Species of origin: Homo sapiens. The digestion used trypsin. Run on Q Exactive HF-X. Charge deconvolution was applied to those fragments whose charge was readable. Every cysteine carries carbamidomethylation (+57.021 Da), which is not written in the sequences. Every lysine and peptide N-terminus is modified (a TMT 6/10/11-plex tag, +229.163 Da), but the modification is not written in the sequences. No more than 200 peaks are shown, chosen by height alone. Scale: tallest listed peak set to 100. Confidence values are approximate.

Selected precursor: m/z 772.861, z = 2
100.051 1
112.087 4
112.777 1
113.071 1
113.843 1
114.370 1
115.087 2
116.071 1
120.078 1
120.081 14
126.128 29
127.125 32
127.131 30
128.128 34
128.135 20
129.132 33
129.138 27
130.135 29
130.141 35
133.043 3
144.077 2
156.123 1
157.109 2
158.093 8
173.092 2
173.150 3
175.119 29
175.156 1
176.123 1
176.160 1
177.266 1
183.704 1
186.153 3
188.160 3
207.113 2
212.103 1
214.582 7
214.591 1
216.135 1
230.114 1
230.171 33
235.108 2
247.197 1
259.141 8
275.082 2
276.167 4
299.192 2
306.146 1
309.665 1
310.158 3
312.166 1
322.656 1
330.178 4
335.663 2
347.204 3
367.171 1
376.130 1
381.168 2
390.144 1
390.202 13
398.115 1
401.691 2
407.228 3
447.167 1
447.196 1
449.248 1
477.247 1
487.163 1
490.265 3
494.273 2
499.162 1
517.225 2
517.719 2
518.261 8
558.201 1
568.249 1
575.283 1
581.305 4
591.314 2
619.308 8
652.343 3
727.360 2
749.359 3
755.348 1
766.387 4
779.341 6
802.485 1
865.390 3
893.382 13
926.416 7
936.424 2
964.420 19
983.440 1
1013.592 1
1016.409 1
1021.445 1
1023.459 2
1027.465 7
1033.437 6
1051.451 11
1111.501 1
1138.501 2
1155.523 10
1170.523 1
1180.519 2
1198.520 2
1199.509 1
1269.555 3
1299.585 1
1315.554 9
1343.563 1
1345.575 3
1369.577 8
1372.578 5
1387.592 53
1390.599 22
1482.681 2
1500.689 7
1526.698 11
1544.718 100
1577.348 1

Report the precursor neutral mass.
Neutral mass: 1543.707 Da; formula: (m/z − 1.00728) × 2.

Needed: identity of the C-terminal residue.
R, that is, arginine.

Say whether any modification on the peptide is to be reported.
No modification to report.

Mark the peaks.
imm(R-NH3) = 112.087; imm(F) = 120.081; tag reporter = 126.128; tag reporter = 127.125; tag reporter = 127.131; tag reporter = 128.128; tag reporter = 128.135; tag reporter = 129.132; tag reporter = 129.138; tag reporter = 130.135; tag reporter = 130.141; imm(C(cam)) = 133.043; y1-H2O = 157.109; y1-NH3 = 158.093; y1 = 175.119; y1 iso1 = 176.123; whole tag = 230.171; y2-NH3 = 259.141; y2 = 276.167; int(ASF) = 306.146; y3-NH3 = 330.178; y3 = 347.204; int(TCN) = 376.130; int(QTC) = 390.144; b1 = 390.202; int(TCNA) = 447.167; y4-NH3 = 477.247; a2 = 490.265; y4 = 494.273; b2 = 518.261; y5 = 581.305; a3 = 591.314; b3 = 619.308; y6 = 652.343; y7-NH3 = 749.359; y7 = 766.387; b4 = 779.341; a5 = 865.390; b5 = 893.382; y8 = 926.416; a6 = 936.424; b6 = 964.420; a7 = 1023.459; y9 = 1027.465; b7-H2O = 1033.437; b7 = 1051.451; y10-NH3 = 1138.501; y10 = 1155.523; a8 = 1170.523; b8-H2O = 1180.519; b8 = 1198.520; b9 = 1269.555; prec = 1544.718

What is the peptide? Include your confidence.
CQTCNASFATR
Probability: 99%
Alternative assignments: none found